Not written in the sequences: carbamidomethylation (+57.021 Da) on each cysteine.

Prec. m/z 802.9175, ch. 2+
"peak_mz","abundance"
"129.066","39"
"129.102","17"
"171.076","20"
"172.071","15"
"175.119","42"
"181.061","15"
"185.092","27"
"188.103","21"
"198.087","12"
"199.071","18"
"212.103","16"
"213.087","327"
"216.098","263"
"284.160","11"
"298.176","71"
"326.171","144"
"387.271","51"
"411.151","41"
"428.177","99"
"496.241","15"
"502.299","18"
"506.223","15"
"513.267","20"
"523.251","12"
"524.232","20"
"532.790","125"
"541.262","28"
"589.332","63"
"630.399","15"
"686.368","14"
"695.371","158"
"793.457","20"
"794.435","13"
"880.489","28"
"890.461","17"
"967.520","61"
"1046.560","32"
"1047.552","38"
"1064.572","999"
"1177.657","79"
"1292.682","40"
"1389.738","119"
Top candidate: TNPDIPSSYKDVIR
Conf.: secure, 99%
Competing matches: -
Modified residues: none | Precursor error: -0.1 ppm | Intensity explained: 94% | Backbone bonds with an ion: 11 of 13 | Protein match: ABC-type dipeptide transport system, periplasmic component (Ferpe_1837, H9UEE5) | Position in protein: 130-143 | Species: Fervidobacterium pennivorans | Peptide ends: one end was not made by the enzyme | Stretches of unproven order: T1-N2, V12-I13
Ions assigned: y9 (1064.572) | int PD (213.087) | b2 (216.098) | y12^2 (695.371) | int PDI (326.171) | y9^2 (532.790) | y12 (1389.738) | b4 (428.177) | y10 (1177.657) | int IPS (298.176) | y10^2 (589.332) | y8 (967.520) | y3 (387.271) | y1 (175.119) | b4-NH3 (411.151) | y11 (1292.682) | y9-NH3 (1047.552) | y9-H2O (1046.560) | y7 (880.489) | b5 (541.262) | int PS (185.092) | a2 (188.103) | a5 (513.267) | b5-NH3 (524.232) | y6 (793.457) | b2-NH3 (199.071) | y4 (502.299) | int NP (212.103) | y5 (630.399) | y12-H2O^2 (686.368) | b5-H2O (523.251) | b2-H2O (198.087)

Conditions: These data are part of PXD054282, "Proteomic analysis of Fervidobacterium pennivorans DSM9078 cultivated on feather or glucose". Origin (species): Fervidobacterium pennivorans DSM 9078. Recorded for this sample: strain: DSM 9078; genome: CP003260. Digestion: trypsin. Instrument: Orbitrap Exploris 480.